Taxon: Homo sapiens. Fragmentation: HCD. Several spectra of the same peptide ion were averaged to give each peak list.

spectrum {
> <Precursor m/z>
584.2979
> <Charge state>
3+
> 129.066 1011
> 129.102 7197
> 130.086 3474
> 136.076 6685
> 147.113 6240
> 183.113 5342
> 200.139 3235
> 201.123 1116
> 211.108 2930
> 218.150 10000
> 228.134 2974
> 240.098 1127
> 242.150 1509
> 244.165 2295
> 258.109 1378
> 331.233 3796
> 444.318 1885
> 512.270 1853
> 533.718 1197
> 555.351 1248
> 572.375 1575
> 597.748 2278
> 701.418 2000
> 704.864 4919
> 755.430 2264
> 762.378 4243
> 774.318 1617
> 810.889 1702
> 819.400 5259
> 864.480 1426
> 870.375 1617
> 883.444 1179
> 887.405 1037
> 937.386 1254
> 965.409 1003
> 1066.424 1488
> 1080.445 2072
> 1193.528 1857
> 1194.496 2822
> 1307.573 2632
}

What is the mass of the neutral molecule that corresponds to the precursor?
The m/z less the proton mass (1.00728), all multiplied by 3, is 1749.872 Da.

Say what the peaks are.
- 147.113: y1
- 218.150: y2
- 331.233: y3
- 444.318: y4
- 572.375: y5
- 701.418: y6
- 864.480: y7
- 704.864: y11²⁺
- 762.378: y12²⁺
- 819.400: y13²⁺
- 228.134: b2
- 887.405: b7
- 1307.573: b10
- 129.102: y1-H2O
- 130.086: y1-NH3
- 201.123: y2-NH3
- 555.351: y5-NH3
- 810.889: y13-NH3²⁺
- 211.108: b2-NH3
- 870.375: b7-NH3
- 200.139: a2
- 240.098: QE-H2O internal
- 242.150: QL internal
- 258.109: QE internal
- 136.076: Y immonium

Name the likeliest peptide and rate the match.
LNDMRQEYEQLIAK
Posterior probability: 99%
Other possibilities: none